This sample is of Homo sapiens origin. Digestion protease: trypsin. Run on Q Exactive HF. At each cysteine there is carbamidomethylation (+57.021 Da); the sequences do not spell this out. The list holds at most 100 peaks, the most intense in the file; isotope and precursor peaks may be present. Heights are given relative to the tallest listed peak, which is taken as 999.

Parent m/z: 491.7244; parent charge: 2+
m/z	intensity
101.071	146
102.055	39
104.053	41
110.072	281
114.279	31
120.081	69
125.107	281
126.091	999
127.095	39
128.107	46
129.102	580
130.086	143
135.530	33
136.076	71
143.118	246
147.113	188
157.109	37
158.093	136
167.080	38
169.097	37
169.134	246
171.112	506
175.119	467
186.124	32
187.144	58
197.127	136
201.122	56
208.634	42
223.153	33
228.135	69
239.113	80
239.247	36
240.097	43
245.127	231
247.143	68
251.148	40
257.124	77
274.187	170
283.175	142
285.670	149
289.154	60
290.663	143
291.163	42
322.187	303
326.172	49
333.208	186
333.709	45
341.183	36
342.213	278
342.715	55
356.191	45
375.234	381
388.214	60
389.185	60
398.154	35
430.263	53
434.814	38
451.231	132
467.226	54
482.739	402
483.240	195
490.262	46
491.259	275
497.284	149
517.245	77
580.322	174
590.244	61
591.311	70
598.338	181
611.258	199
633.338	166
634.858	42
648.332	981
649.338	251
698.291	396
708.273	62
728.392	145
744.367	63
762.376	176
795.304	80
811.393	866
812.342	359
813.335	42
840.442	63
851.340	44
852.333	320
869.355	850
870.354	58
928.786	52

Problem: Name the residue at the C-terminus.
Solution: Arginine, symbol R.

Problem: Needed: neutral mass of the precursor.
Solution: Multiplying (m/z − 1.00728) by 2 gives a neutral mass of 981.434 Da.

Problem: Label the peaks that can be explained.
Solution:
  175.119 y1+
  322.187 y2+
  451.231 y3+
  611.258 y4+
  698.291 y5+
  812.342 y6+
  869.355 y7+
  171.112 b2+
  157.109 y1-H2O+
  158.093 y1-NH3+
  795.304 y6-NH3+
  398.154 y6-NH3++
  851.340 y7-H2O+
  852.333 y7-NH3+
  143.118 a2+
  102.055 imm(E)
  120.081 imm(F)
  870.354 y7+ iso1

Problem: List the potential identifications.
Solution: LGNSCEFR
Assignment confidence: very high, 99%
Next best: none close